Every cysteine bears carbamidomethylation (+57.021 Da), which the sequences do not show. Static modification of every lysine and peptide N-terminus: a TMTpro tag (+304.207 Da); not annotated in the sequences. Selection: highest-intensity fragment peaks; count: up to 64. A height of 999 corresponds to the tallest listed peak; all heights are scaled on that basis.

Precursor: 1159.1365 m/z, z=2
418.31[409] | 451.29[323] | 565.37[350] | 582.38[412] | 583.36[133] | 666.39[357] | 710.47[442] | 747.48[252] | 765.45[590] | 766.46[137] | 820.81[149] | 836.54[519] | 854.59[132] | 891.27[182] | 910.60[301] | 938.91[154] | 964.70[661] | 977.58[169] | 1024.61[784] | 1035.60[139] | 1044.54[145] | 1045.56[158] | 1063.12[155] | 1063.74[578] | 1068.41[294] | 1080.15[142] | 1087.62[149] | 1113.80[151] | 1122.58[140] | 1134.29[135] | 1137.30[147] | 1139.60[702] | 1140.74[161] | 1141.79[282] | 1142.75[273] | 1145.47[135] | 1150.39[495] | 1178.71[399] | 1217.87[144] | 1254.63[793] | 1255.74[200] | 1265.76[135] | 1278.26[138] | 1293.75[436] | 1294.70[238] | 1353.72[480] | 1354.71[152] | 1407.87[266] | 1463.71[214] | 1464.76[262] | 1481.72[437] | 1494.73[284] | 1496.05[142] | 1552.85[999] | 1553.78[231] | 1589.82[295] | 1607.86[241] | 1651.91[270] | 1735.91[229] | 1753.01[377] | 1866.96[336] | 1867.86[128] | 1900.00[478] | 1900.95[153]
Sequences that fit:
  IFTVAQVDDNSIQMK (confidence 99%)
Modified residues: only the fixed ones; Explained intensity: 83%; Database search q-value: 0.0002; Source protein: Solute carrier family 12 member 7 (SLC12A7, Q9Y666); Location: 878-892; Protein's organism: Homo sapiens; Precursor neutral mass: 2316.258 Da
Peak assignments: 451.29 [y(1)]; 582.38 [y(2)]; 710.47 [y(3)]; 910.60 [y(5)]; 1024.61 [y(6)]; 1139.60 [y(7)]; 1254.63 [y(8)]; 1353.72 [y(9)]; 1481.72 [y(10)]; 1552.85 [y(11)]; 1651.91 [y(12)]; 1753.01 [y(13)]; 1900.00 [y(14)]; 418.31 [b(1)]; 565.37 [b(2)]; 666.39 [b(3)]; 765.45 [b(4)]; 836.54 [b(5)]; 964.70 [b(6)]; 1063.74 [b(7)]; 1178.71 [b(8)]; 1293.75 [b(9)]; 1407.87 [b(10)]; 1494.73 [b(11)]; 1607.86 [b(12)]; 1735.91 [b(13)]; 1866.96 [b(14)]; 1122.58 [y(7)-NH3]; 1463.71 [y(10)-H2O]; 1464.76 [y(10)-NH3]; 747.48 [b(4)-H2O]; 1045.56 [b(7)-H2O]; 1589.82 [b(12)-H2O]; 1265.76 [a(9)]; 1150.39 [precursor-H2O(2+)]; 583.36 [y(2) iso1]; 766.46 [b(4) iso1]; 1140.74 [y(7) iso1]; 1255.74 [y(8) iso1]; 1294.70 [b(9) iso1]; 1354.71 [y(9) iso1]; 1553.78 [y(11) iso1]; 1867.86 [b(14) iso1]; 1900.95 [y(14) iso1]

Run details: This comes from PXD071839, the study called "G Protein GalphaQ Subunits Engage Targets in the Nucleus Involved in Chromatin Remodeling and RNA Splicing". This one is from Homo sapiens. The sample: strain: HEK293A; material: cells; extract: streptavidin pulldown of biotinylated proteins; multiplexed conditions: Galphaq(Q209L)-TurboID, Galphaq(wild type)-TurboID, TurboID-CaaX control. The digestion used trypsin. The mass spectrometer used was Orbitrap Fusion, with CID as the fragmentation method. Fragment m/z values are accurate only to about 0.5.